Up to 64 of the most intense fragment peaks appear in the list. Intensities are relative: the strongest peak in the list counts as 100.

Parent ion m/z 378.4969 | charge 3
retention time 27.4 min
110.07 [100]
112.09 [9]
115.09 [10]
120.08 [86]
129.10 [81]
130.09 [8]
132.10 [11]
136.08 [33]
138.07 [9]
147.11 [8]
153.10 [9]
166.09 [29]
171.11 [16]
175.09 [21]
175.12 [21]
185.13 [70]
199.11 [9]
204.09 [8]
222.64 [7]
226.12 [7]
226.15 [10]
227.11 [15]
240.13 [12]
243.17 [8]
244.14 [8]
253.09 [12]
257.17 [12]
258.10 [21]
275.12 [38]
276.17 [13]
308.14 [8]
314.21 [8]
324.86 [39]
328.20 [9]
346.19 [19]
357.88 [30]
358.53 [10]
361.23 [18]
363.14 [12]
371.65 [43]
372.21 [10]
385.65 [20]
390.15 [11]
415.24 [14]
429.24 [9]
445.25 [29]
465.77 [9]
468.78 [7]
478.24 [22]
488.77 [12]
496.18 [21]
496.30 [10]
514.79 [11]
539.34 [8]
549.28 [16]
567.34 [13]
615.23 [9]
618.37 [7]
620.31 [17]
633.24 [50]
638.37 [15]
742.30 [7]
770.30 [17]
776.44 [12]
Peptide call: HHDQDHPTF 99%
Calculated monoisotopic mass: 1132.4686 Da
Mass error: +0.2 ppm
Bond coverage: 5 of 8
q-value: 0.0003
Protein: Alpha-1-antitrypsin (SERPINA1, P01009)
Residues: 39-47
Residues the ladder does not order: Q4-D5, P7-T8
Fragment assignments:
| m/z | ion |
|---|---|
| 110.07 | immonium H |
| 120.08 | immonium F |
| 138.07 | b2^2 |
| 166.09 | y1 |
| 275.12 | b2 |
| 385.65 | b6^2 |
| 390.15 | b3 |
| 496.18 | internal HDQD |
| 615.23 | b5-18 |
| 633.24 | b5 |
| 742.30 | a6 |
| 770.30 | b6 |

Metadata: Species: Homo sapiens. Experimental condition: extract: HLA-I bound peptides (immunoprecipitation). Enzyme field: none; sample not digested. Fragment spectra were generated by HCD and measured on Orbitrap Fusion Lumos.